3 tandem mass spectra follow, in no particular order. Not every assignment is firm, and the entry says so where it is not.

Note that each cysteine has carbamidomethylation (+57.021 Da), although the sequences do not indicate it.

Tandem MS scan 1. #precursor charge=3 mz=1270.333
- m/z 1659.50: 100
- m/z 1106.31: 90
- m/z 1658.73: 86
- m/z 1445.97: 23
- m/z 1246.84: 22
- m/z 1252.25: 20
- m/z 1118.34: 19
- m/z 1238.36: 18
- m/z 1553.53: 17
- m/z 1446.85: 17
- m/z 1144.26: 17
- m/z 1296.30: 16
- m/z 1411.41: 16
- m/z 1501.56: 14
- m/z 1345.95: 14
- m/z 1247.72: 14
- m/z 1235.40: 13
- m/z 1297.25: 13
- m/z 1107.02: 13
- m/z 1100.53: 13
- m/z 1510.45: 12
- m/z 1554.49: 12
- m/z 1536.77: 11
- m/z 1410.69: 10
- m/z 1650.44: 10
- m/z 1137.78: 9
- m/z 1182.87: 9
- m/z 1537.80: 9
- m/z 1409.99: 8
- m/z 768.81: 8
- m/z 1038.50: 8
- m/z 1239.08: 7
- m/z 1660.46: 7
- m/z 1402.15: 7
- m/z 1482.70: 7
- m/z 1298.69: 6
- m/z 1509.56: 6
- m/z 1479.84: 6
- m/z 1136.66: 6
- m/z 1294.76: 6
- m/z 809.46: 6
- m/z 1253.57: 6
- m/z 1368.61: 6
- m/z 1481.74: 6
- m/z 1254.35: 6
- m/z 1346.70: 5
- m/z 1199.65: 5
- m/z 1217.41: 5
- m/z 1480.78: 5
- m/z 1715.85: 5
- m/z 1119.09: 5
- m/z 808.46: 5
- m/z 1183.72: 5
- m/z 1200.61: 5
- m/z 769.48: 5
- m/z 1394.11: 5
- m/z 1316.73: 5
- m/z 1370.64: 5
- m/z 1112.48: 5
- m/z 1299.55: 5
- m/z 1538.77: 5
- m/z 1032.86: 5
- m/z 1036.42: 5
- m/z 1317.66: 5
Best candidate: DYTLPLSQAEVVQEGNDVTLVGWGTQVHVLLEVAK via the M+1 peak (likely, 75%); alternatively DYTLPLSQAEVVQEGNDVTLVGWGTQ(deam)VHVLLEVAK (unlikely, 10%); alternatively none of these (unlikely, 15%)
The extra dalton could be deamidation or an isotope peak.
Assignments (top candidate):
- m/z 1659.50: 100 "unknown"
- m/z 1106.31: 90 "y31(3+)"
- m/z 1658.73: 86 "y31(2+)"
- m/z 1445.97: 23 "y27(2+)"
- m/z 1246.84: 22 "y23(2+)"
- m/z 1252.25: 20 "unknown"
- m/z 1118.34: 19 "y21(2+) or b10"
- m/z 1238.36: 18 "unknown"
- m/z 1553.53: 17 "y29(2+)"
- m/z 1446.85: 17 "unknown"
- m/z 1144.26: 17 "unknown"
- m/z 1296.30: 16 "y24(2+)"
- m/z 1411.41: 16 "unknown"
- m/z 1501.56: 14 "unknown"
- m/z 1345.95: 14 "y25(2+)"
- m/z 1247.72: 14 "unknown"
- m/z 1235.40: 13 "unknown"
- m/z 1297.25: 13 "unknown"
- m/z 1107.02: 13 "unknown"
- m/z 1100.53: 13 "b10-H2O"
- m/z 1510.45: 12 "unknown"
- m/z 1554.49: 12 "unknown"
- m/z 1536.77: 11 "y14"
- m/z 1410.69: 10 "y26(2+)"
- m/z 1650.44: 10 "unknown"
- m/z 1137.78: 9 "unknown"
- m/z 1182.87: 9 "y22(2+)"
- m/z 1537.80: 9 "y14+i"
- m/z 1409.99: 8 "unknown"
- m/z 768.81: 8 "unknown"
- m/z 1038.50: 8 "unknown"
- m/z 1239.08: 7 "unknown"
- m/z 1660.46: 7 "unknown"
- m/z 1402.15: 7 "unknown"
- m/z 1482.70: 7 "unknown"
- m/z 1298.69: 6 "b12-H2O"
- m/z 1509.56: 6 "unknown"
- m/z 1479.84: 6 "y13"
- m/z 1136.66: 6 "b21(2+)"
- m/z 1294.76: 6 "unknown"
- m/z 809.46: 6 "unknown"
- m/z 1253.57: 6 "unknown"
- m/z 1368.61: 6 "unknown"
- m/z 1481.74: 6 "unknown"
- m/z 1254.35: 6 "unknown"
- m/z 1346.70: 5 "unknown"
- m/z 1199.65: 5 "b11-H2O"
- m/z 1217.41: 5 "b11"
- m/z 1480.78: 5 "y13+i"
- m/z 1715.85: 5 "unknown"
- m/z 1119.09: 5 "unknown"
- m/z 808.46: 5 "unknown"
- m/z 1183.72: 5 "unknown"
- m/z 1200.61: 5 "unknown"
- m/z 769.48: 5 "unknown"
- m/z 1394.11: 5 "unknown"
- m/z 1316.73: 5 "b12"
- m/z 1370.64: 5 "unknown"
- m/z 1112.48: 5 "unknown"
- m/z 1299.55: 5 "unknown"
- m/z 1538.77: 5 "unknown"
- m/z 1032.86: 5 "y19(2+)"
- m/z 1036.42: 5 "unknown"
- m/z 1317.66: 5 "b12+i"

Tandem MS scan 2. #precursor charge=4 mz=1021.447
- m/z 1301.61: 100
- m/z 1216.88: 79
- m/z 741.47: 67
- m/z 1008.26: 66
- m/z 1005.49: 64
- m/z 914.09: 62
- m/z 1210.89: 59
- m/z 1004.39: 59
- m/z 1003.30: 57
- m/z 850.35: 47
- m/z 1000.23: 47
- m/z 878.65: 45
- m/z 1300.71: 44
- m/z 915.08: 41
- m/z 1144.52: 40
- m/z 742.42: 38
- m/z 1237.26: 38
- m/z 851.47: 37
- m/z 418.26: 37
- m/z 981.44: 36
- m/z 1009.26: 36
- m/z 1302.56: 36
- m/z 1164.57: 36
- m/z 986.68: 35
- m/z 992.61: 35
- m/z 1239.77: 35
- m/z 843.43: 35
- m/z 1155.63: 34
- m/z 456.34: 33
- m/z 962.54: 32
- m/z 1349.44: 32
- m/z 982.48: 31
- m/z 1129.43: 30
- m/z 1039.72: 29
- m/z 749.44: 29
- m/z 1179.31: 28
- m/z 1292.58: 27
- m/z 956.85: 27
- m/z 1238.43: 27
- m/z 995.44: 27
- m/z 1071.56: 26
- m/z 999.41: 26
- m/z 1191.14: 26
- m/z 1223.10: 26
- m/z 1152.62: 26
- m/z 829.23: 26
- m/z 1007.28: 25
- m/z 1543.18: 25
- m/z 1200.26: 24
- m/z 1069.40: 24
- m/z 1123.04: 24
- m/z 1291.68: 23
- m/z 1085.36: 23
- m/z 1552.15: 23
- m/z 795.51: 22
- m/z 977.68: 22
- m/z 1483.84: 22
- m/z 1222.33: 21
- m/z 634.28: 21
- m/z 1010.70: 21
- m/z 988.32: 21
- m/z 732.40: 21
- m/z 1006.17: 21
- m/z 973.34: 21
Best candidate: KVEVEPEEVDDVDNSAASDLTDNEPSQTSMTDSEPSSK via the M+1 peak (possible, 50%); alternatively KVEVEPEEVDDVDNSAASDLTDN(deam)EPSQTSMTDSEPSSK (unlikely, 25%); alternatively KVEVEPEEVDDVDN(deam)SAASDLTDNEPSQTSMTDSEPSSK (unlikely, 5%); alternatively none of these (unlikely, 20%)
Assignments (top candidate):
- m/z 1301.61: 100 "unknown"
- m/z 1216.88: 79 "unknown"
- m/z 741.47: 67 "y14(2+)"
- m/z 1008.26: 66 "unknown"
- m/z 1005.49: 64 "unknown"
- m/z 914.09: 62 "b17(2+)"
- m/z 1210.89: 59 "unknown"
- m/z 1004.39: 59 "unknown"
- m/z 1003.30: 57 "unknown"
- m/z 850.35: 47 "y8"
- m/z 1000.23: 47 "unknown"
- m/z 878.65: 45 "b16(2+)"
- m/z 1300.71: 44 "unknown"
- m/z 915.08: 41 "unknown"
- m/z 1144.52: 40 "unknown"
- m/z 742.42: 38 "unknown"
- m/z 1237.26: 38 "unknown"
- m/z 851.47: 37 "unknown"
- m/z 418.26: 37 "y4"
- m/z 981.44: 36 "y9"
- m/z 1009.26: 36 "unknown"
- m/z 1302.56: 36 "unknown"
- m/z 1164.57: 36 "unknown"
- m/z 986.68: 35 "unknown"
- m/z 992.61: 35 "unknown"
- m/z 1239.77: 35 "unknown"
- m/z 843.43: 35 "unknown"
- m/z 1155.63: 34 "unknown"
- m/z 456.34: 33 "b4"
- m/z 962.54: 32 "unknown"
- m/z 1349.44: 32 "b25(2+)"
- m/z 982.48: 31 "unknown"
- m/z 1129.43: 30 "unknown"
- m/z 1039.72: 29 "b9"
- m/z 749.44: 29 "y7"
- m/z 1179.31: 28 "unknown"
- m/z 1292.58: 27 "unknown"
- m/z 956.85: 27 "unknown"
- m/z 1238.43: 27 "unknown"
- m/z 995.44: 27 "unknown"
- m/z 1071.56: 26 "b20(2+)"
- m/z 999.41: 26 "unknown"
- m/z 1191.14: 26 "unknown"
- m/z 1223.10: 26 "unknown"
- m/z 1152.62: 26 "y11-NH3"
- m/z 829.23: 26 "unknown"
- m/z 1007.28: 25 "unknown"
- m/z 1543.18: 25 "unknown"
- m/z 1200.26: 24 "unknown"
- m/z 1069.40: 24 "unknown"
- m/z 1123.04: 24 "unknown"
- m/z 1291.68: 23 "unknown"
- m/z 1085.36: 23 "y20(2+)"
- m/z 1552.15: 23 "unknown"
- m/z 795.51: 22 "unknown"
- m/z 977.68: 22 "unknown"
- m/z 1483.84: 22 "b13"
- m/z 1222.33: 21 "unknown"
- m/z 634.28: 21 "y6"
- m/z 1010.70: 21 "unknown"
- m/z 988.32: 21 "unknown"
- m/z 732.40: 21 "unknown"
- m/z 1006.17: 21 "b19-H2O(2+)"
- m/z 973.34: 21 "unknown"

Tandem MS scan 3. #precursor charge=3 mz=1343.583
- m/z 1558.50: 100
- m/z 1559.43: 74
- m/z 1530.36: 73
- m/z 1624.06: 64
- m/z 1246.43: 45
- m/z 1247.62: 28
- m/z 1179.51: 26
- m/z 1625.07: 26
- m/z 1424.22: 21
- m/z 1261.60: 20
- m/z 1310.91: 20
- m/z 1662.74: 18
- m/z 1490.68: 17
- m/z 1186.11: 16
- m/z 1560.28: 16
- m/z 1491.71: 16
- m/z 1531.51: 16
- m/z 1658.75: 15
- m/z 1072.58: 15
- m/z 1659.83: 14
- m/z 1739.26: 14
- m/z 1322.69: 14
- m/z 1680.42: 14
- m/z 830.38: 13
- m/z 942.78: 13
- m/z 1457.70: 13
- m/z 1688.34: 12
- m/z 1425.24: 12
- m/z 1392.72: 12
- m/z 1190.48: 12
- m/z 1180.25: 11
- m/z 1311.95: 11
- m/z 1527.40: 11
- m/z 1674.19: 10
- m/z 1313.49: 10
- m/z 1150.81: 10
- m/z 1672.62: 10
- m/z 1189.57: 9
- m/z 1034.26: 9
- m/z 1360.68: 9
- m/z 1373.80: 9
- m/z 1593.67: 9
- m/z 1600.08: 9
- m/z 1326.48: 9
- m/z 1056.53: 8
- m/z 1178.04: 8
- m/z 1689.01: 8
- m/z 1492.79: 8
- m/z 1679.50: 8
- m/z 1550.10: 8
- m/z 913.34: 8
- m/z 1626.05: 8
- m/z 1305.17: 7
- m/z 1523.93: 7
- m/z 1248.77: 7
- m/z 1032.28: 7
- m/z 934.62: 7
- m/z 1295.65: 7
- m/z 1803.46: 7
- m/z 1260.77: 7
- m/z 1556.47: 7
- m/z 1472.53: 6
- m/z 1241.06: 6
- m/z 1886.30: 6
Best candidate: EYMETQMGPDYYYGRPYPQ(deam)PAMIGPYVYDM(ox)ETR (probable, 85%); alternatively none of these (unlikely, 15%)
Formula: C181H254N40O57S4
Order not fixed by the main ion series: E1-M3, E4-T5, P9-D10, G14-Q19, P20-A21, M22-I23, P25-V27, Y28-R33
Assignments:
- m/z 1558.50: 100 "y26(2+)"
- m/z 1559.43: 74 "unknown"
- m/z 1530.36: 73 "y25(2+)"
- m/z 1624.06: 64 "y27(2+)"
- m/z 1246.43: 45 "y10"
- m/z 1247.62: 28 "y10+i"
- m/z 1179.51: 26 "y20(2+)"
- m/z 1625.07: 26 "unknown"
- m/z 1424.22: 21 "y23(2+)"
- m/z 1261.60: 20 "unknown"
- m/z 1310.91: 20 "unknown"
- m/z 1662.74: 18 "unknown"
- m/z 1490.68: 17 "y12"
- m/z 1186.11: 16 "b19(2+)"
- m/z 1560.28: 16 "unknown"
- m/z 1491.71: 16 "y12+i"
- m/z 1531.51: 16 "unknown"
- m/z 1658.75: 15 "y14"
- m/z 1072.58: 15 "unknown"
- m/z 1659.83: 14 "y14+i"
- m/z 1739.26: 14 "b29(2+) or y29(2+)"
- m/z 1322.69: 14 "unknown"
- m/z 1680.42: 14 "unknown"
- m/z 830.38: 13 "y6"
- m/z 942.78: 13 "y16(2+) or b15(2+)"
- m/z 1457.70: 13 "unknown"
- m/z 1688.34: 12 "y28(2+)"
- m/z 1425.24: 12 "unknown"
- m/z 1392.72: 12 "unknown"
- m/z 1190.48: 12 "unknown"
- m/z 1180.25: 11 "unknown"
- m/z 1311.95: 11 "unknown"
- m/z 1527.40: 11 "unknown"
- m/z 1674.19: 10 "unknown"
- m/z 1313.49: 10 "unknown"
- m/z 1150.81: 10 "unknown"
- m/z 1672.62: 10 "unknown"
- m/z 1189.57: 9 "y9"
- m/z 1034.26: 9 "unknown"
- m/z 1360.68: 9 "unknown"
- m/z 1373.80: 9 "unknown"
- m/z 1593.67: 9 "unknown"
- m/z 1600.08: 9 "b27(2+)"
- m/z 1326.48: 9 "unknown"
- m/z 1056.53: 8 "unknown"
- m/z 1178.04: 8 "unknown"
- m/z 1689.01: 8 "unknown"
- m/z 1492.79: 8 "unknown"
- m/z 1679.50: 8 "unknown"
- m/z 1550.10: 8 "unknown"
- m/z 913.34: 8 "b7"
- m/z 1626.05: 8 "unknown"
- m/z 1305.17: 7 "unknown"
- m/z 1523.93: 7 "unknown"
- m/z 1248.77: 7 "unknown"
- m/z 1032.28: 7 "unknown"
- m/z 934.62: 7 "unknown"
- m/z 1295.65: 7 "unknown"
- m/z 1803.46: 7 "y30(2+)"
- m/z 1260.77: 7 "unknown"
- m/z 1556.47: 7 "unknown"
- m/z 1472.53: 6 "unknown"
- m/z 1241.06: 6 "unknown"
- m/z 1886.30: 6 "unknown"

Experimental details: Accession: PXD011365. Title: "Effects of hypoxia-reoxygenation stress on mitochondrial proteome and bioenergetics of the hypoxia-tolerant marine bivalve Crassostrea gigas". Species sampled: Magallana gigas. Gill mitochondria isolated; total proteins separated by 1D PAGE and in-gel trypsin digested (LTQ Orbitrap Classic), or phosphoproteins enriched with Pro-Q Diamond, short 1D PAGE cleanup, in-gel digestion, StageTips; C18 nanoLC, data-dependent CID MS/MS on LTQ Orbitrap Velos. Digestion of the proteins employed trypsin. Fragment tolerance: 0.5 m/z.